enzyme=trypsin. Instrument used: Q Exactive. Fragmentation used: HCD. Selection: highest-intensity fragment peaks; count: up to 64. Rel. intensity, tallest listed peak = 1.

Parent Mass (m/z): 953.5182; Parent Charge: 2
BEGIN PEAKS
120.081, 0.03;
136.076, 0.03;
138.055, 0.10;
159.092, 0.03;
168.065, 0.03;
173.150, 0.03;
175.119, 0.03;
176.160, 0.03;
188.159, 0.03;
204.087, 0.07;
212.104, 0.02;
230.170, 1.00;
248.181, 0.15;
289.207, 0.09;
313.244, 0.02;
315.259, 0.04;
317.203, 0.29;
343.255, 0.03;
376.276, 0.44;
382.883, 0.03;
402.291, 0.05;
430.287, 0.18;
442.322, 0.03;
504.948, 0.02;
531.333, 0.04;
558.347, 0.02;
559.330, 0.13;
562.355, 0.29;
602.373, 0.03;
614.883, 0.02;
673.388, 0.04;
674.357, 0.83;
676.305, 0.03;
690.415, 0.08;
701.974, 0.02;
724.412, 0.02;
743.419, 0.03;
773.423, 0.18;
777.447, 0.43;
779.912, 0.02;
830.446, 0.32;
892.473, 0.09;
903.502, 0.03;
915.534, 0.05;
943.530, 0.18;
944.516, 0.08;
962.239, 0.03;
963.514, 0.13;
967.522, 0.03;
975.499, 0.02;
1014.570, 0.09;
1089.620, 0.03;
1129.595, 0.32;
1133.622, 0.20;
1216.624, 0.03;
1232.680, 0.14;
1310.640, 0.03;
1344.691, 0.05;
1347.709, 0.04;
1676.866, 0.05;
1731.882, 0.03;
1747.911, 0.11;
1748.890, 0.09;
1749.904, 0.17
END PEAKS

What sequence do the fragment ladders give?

Precursor at m/z 953.5182 and 2+, hence neutral mass 1905.022 Da.

y ladder from the C-terminus, baseline water + proton = 19.018:
y1 376.276: +357.258 = K(+229.16)
y2 562.355: +186.079 = W
y3 690.415: +128.060 = Q
y4 777.447: +87.032 = S
y5 892.473: +115.026 = D
y6 963.514: +71.041 = A
y8 1133.622: +170.108 = a gap that may be A + V, or G + L/I (this step gives no order)
y9 1232.680: +99.058 = V
y10 1347.709: +115.029 = D
What is left from the last y ion to MH+: 558.32 = a gap that this step does not resolve

For the b series, read from the N-terminus and start from a proton (1.007):
b1 317.203: +316.196 = S with the terminal +229.16
b2 430.287: +113.084 = L/I
b3 559.330: +129.043 = E
b4 674.357: +115.027 = D
b5 773.423: +99.066 = V
b6 830.446: +57.023 = G
b7 943.530: +113.084 = L/I
b8 1014.570: +71.040 = A
b9 1129.595: +115.025 = D
b10 1216.624: +87.029 = S
b11 1344.691: +128.067 = Q
How far from the last b ion to MH+ minus water? 543.33 = a gap that may be K(+229.16) + W (this step gives no order)

The matching peptide is (tmt)-SLEDVGLADSQWK(tmt); 1905.025 Da is its calculated mass. Note that the steps do not separate L from I.

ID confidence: almost certain
Assignments: [(230.170, "cleaved tag"), (674.357, "b4"), (376.276, "y1"), (777.447, "y4"), (1129.595, "b9"), (830.446, "b6"), (317.203, "b1"), (562.355, "y2"), (1133.622, "y8"), (430.287, "b2"), (943.530, "b7"), (773.423, "b5"), (1232.680, "y9"), (559.330, "b3"), (963.514, "y6"), (892.473, "y5"), (289.207, "a1"), (1014.570, "b8"), (944.516, "p-H2O++"), (690.415, "y3"), (915.534, "a7"), (1344.691, "b11"), (402.291, "a2"), (531.333, "a3"), (1347.709, "y10"), (673.388, "y3-NH3"), (1216.624, "b10"), (159.092, "immonium W")]